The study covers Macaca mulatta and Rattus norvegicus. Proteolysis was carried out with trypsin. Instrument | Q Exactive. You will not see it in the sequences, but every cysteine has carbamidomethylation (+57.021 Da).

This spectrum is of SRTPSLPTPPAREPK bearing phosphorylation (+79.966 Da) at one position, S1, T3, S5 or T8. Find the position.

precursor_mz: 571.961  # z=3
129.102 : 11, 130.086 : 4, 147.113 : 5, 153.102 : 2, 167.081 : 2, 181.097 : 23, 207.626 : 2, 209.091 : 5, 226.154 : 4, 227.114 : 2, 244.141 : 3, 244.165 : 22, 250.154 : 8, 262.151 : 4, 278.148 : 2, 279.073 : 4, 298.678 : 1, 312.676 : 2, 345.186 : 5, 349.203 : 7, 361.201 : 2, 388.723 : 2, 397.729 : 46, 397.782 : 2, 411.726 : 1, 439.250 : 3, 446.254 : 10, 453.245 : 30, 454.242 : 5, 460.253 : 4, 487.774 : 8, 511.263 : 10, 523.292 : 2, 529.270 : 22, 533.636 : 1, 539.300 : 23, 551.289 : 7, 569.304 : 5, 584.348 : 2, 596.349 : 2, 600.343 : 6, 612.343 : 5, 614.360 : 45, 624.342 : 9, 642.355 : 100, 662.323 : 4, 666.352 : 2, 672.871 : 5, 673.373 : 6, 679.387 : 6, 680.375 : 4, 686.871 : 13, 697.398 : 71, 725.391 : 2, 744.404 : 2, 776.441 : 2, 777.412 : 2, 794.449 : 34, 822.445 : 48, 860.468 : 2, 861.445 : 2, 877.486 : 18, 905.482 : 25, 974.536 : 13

A fit to b5+ at 529.270 and b6+ at 642.355 is obtained with T8 and not with S5. Agreement with b3+ at 345.186, b5+ at 529.270 and b6+ at 642.355 is found for T8 but not for T3. The signal assigned to b3+ at 345.186, b5+ at 529.270 and b6+ at 642.355 is compatible with T8 and not with S1. Result: site T8, SRTPSLPT[Phospho]PPAREPK.

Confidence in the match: 0.99
Fragment assignments: y1+ (147.113); y2+ (244.165); y5+ (600.343); y6+ (697.398); y6++ (349.203); y7+ (794.449); y7++ (397.729); b2+ (244.141); b3+ (345.186); b5+ (529.270); b6+ (642.355); y1-H2O+ (129.102); y1-NH3+ (130.086); y2-H2O+ (226.154); y6-H2O+ (679.387); y6-NH3+ (680.375); y7-H2O+ (776.441); y7-H2O++ (388.723); y8-H3PO4+ (877.486); y8-H3PO4++ (439.250); y9-H3PO4+ (974.536); y9-H3PO4++ (487.774); b2-NH3+ (227.114); b5-H2O+ (511.263); b6-H2O+ (624.342); b6-H2O++ (312.676); b7-H2O++ (361.201); b8-H3PO4+ (822.445); b8-H3PO4++ (411.726); b9-H3PO4++ (460.253); b12-H2O++ (662.323); b13-H3PO4++ (686.871); a6+ (614.360); precursor-H3PO4+++ (539.300); internal PT[Phospho] (279.073); internal PARE (454.242); internal PPARE (551.289)